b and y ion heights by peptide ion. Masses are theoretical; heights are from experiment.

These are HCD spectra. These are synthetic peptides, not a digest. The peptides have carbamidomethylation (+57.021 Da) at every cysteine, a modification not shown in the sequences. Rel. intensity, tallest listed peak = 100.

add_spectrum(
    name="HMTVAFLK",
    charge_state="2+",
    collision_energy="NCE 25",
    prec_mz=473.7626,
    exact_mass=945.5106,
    ms2={147.113: (56, "y1+"), 260.197: (26, "y2+"), 269.107: (75, "b2+"), 270.634: (1, "b5++"), 344.168: (3, "b6++"), 370.154: (7, "b3+"), 407.265: (11, "y3+"), 469.223: (7, "b4+"), 478.302: (9, "y4+"), 540.260: (34, "b5+"), 577.371: (7, "y5+"), 678.419: (100, "y6+"), 687.328: (68, "b6+"), 800.412: (29, "b7+"), 809.459: (84, "y7+")}
)

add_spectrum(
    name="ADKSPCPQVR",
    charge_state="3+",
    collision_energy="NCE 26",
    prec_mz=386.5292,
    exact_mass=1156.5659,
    ms2={175.119: (5, "y1+"), 187.071: (7, "b2+"), 250.129: (2, "b5++"), 250.153: (16, "y4++"), 274.187: (6, "y2+"), 315.166: (5, "b3+"), 330.145: (3, "b6++"), 378.695: (6, "y6++"), 402.198: (9, "b4+"), 402.246: (7, "y3+"), 422.211: (2, "y7++"), 486.258: (7, "y8++"), 499.299: (100, "y4+"), 543.772: (6, "y9++"), 659.282: (4, "b6+"), 756.382: (15, "y6+"), 843.414: (9, "y7+")}
)

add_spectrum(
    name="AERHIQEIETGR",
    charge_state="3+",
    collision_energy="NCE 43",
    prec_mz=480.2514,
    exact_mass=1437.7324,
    ms2={175.119: (43, "y1+"), 201.087: (3, "b2+"), 232.140: (13, "y2+"), 247.627: (16, "b4++"), 304.169: (7, "b5++"), 333.188: (54, "y3+"), 357.188: (90, "b3+"), 368.198: (20, "b6++"), 432.720: (5, "b7++"), 462.231: (51, "y4+"), 473.254: (2, "y8++"), 494.247: (100, "b4+"), 575.315: (34, "y5+"), 607.331: (26, "b5+"), 704.357: (26, "y6+"), 832.416: (10, "y7+"), 864.432: (5, "b7+")}
)

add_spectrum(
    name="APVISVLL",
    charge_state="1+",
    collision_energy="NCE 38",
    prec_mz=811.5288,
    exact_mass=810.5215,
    ms2={169.097: (87, "b2+"), 245.186: (9, "y2+"), 268.166: (100, "b3+"), 381.250: (25, "b4+"), 468.282: (14, "b5+"), 567.350: (2, "b6+")}
)

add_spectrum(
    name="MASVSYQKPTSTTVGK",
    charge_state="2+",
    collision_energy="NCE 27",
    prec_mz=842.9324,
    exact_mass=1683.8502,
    ms2={147.113: (7, "y1+"), 203.085: (17, "b2+"), 204.134: (44, "y2+"), 290.117: (17, "b3+"), 303.203: (17, "y3+"), 389.185: (7, "b4+"), 404.250: (10, "y4+"), 476.217: (5, "b5+"), 505.298: (5, "y5+"), 605.327: (7, "y11++"), 648.843: (32, "y12++"), 698.378: (20, "y13++"), 741.894: (61, "y14++"), 767.339: (44, "b7+"), 777.412: (15, "y15++"), 790.430: (100, "y8+"), 895.434: (15, "b8+"), 918.525: (44, "y9+"), 1046.584: (24, "y10+"), 1093.535: (12, "b10+"), 1209.647: (29, "y11+"), 1296.679: (59, "y12+"), 1382.662: (10, "b13+"), 1395.748: (10, "y13+"), 1481.730: (17, "b14+")}
)

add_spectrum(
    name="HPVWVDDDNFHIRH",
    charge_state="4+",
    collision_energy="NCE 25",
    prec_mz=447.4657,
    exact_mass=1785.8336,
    ms2={156.077: (10, "y1+"), 235.119: (13, "b2+"), 260.637: (11, "b4++"), 312.178: (7, "y2+"), 334.187: (12, "b3+"), 355.198: (2, "y5++"), 390.176: (2, "y9+++"), 412.220: (8, "y6++"), 423.199: (2, "y10+++"), 425.262: (6, "y3+"), 469.733: (13, "y7++"), 518.248: (1, "y12+++"), 520.267: (42, "b4+"), 527.247: (25, "y8++"), 562.321: (6, "y4+"), 584.760: (100, "y9++"), 619.335: (4, "b5+"), 634.294: (13, "y10++"), 709.389: (2, "y5+")}
)

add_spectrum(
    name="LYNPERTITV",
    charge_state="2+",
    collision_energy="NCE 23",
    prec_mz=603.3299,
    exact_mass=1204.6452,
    ms2={118.086: (3, "y1+"), 219.134: (33, "y2+"), 277.155: (39, "b2+"), 391.198: (31, "b3+"), 408.235: (7, "y7++"), 437.725: (4, "b7++"), 465.256: (26, "y8++"), 488.250: (2, "b4+"), 494.267: (6, "b8++"), 544.790: (16, "b9++"), 546.788: (3, "y9++"), 589.367: (2, "y5+"), 718.409: (2, "y6+"), 773.394: (3, "b6+"), 815.462: (100, "y7+"), 874.442: (7, "b7+"), 929.505: (76, "y8+"), 987.526: (37, "b8+"), 1088.573: (4, "b9+"), 1092.568: (5, "y9+")}
)

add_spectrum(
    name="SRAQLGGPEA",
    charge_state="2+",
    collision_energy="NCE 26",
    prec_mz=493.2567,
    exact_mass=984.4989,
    ms2={219.098: (1, "y2+"), 244.140: (6, "b2+"), 315.178: (2, "b3+"), 316.150: (45, "y3+"), 335.685: (8, "b7++"), 373.172: (20, "y4+"), 384.212: (29, "b8++"), 430.193: (27, "y5+"), 443.236: (28, "b4+"), 448.733: (98, "b9++"), 543.277: (16, "y6+"), 556.320: (57, "b5+"), 613.342: (39, "b6+"), 670.363: (100, "b7+"), 742.373: (4, "y8+"), 896.458: (12, "b9+")}
)

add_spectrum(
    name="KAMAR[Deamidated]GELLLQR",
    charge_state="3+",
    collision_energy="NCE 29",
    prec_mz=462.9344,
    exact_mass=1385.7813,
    ms2={175.119: (11, "y1+"), 208.634: (4, "y3++"), 265.176: (6, "y4++"), 303.178: (27, "y2+"), 321.719: (3, "y5++"), 331.180: (4, "b3+"), 373.187: (2, "b7++"), 402.217: (7, "b4+"), 416.262: (100, "y3+"), 529.346: (82, "y4+"), 616.324: (3, "b6+"), 642.430: (38, "y5+"), 745.366: (21, "b7+"), 771.472: (3, "y6+"), 828.494: (13, "y7+"), 858.450: (14, "b8+"), 971.534: (3, "b9+")}
)

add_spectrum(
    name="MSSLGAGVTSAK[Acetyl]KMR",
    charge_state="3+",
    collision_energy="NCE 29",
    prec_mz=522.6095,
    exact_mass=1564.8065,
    ms2={175.119: (9, "y1+"), 219.080: (17, "b2+"), 306.112: (5, "b3+"), 306.159: (4, "y2+"), 432.242: (10, "y7++"), 434.254: (5, "y3+"), 481.776: (5, "y8++"), 510.287: (22, "y9++"), 545.805: (21, "y10++"), 574.316: (100, "y11++"), 604.360: (5, "y4+"), 630.858: (37, "y12++"), 674.374: (67, "y13++"), 717.890: (86, "y14++"), 762.429: (18, "y6+"), 863.477: (38, "y7+"), 962.545: (6, "y8+"), 1019.567: (18, "y9+"), 1090.604: (4, "y10+"), 1147.625: (9, "y11+")}
)

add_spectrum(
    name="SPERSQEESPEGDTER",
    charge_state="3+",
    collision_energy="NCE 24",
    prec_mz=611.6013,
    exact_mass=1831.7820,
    ms2={175.119: (1, "y1+"), 185.092: (3, "b2+"), 314.135: (2, "b3+"), 343.167: (2, "b6++"), 402.180: (100, "y7++"), 405.209: (3, "y3+"), 407.688: (11, "b7++"), 445.696: (22, "y8++"), 470.236: (2, "b4+"), 472.209: (30, "b8++"), 515.725: (37, "b9++"), 520.236: (2, "y4+"), 557.268: (1, "b5+"), 564.252: (3, "b10++"), 577.258: (18, "y5+"), 628.773: (6, "b11++"), 685.326: (5, "b6+"), 706.300: (11, "y6+"), 760.335: (2, "y13++"), 803.353: (56, "y7+"), 814.369: (6, "b7+"), 824.856: (5, "y14++"), 873.382: (1, "y15++"), 890.385: (15, "y8+"), 943.412: (14, "b8+"), 1019.428: (3, "y9+"), 1030.444: (30, "b9+"), 1148.470: (1, "y10+")}
)

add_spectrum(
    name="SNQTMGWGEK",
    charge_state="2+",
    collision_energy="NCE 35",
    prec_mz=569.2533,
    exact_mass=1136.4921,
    ms2={147.113: (39, "y1+"), 202.082: (51, "b2+"), 276.155: (13, "y2+"), 330.141: (11, "b3+"), 333.177: (75, "y3+"), 431.188: (6, "b4+"), 519.256: (29, "y4+"), 576.278: (100, "y5+"), 707.318: (64, "y6+"), 808.366: (68, "y7+"), 936.424: (20, "y8+")}
)

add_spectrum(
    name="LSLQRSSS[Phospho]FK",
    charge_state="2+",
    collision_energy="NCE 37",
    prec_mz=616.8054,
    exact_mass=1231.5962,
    ms2={147.113: (100, "y1+"), 201.123: (64, "b2+"), 294.181: (30, "y2+"), 442.266: (4, "b4+"), 598.367: (34, "b5+"), 685.399: (39, "b6+"), 772.431: (9, "b7+")}
)

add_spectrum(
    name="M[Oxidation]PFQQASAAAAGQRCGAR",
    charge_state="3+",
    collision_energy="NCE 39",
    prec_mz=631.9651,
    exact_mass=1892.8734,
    ms2={175.119: (76, "y1+"), 245.095: (13, "b2+"), 392.164: (15, "b3+"), 463.208: (15, "y4+"), 473.735: (12, "y9++"), 509.254: (21, "y10++"), 544.773: (22, "y11++"), 588.289: (77, "y12++"), 623.807: (93, "y13++"), 687.836: (90, "y14++"), 751.866: (100, "y15++"), 825.400: (56, "y16++"), 873.926: (22, "y17++"), 875.426: (9, "y8+")}
)